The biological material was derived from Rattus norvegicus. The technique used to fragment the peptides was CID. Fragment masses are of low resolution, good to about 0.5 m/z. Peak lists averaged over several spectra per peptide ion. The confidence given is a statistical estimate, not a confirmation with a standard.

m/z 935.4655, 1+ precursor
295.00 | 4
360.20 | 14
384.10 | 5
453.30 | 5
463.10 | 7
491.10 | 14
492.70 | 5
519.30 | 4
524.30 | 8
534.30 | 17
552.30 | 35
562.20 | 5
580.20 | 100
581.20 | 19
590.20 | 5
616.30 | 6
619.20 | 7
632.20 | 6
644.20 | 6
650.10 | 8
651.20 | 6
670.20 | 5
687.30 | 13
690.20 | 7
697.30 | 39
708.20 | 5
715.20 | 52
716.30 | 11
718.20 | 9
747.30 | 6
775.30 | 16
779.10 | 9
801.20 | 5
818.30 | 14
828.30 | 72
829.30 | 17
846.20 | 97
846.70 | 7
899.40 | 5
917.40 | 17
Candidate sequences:
#1 VGAGAPVYMA [99%]
Bond coverage: 5 of 9
From protein: Histone H2A type 2-A (H2ac18, P0CC09)
Order not fixed by the main ion series: V1-G2, A3-A5, P6-V7
Peak assignments:
b7-H2O	534.30
b7	552.30
y5	580.20
y5 iso1	581.20
a8	687.30
b8-H2O	697.30
b8	715.20
b8 iso1	716.30
y8	779.10
a9	818.30
b9-H2O	828.30
b9-H2O iso1	829.30
b9	846.20
prec-H2O	917.40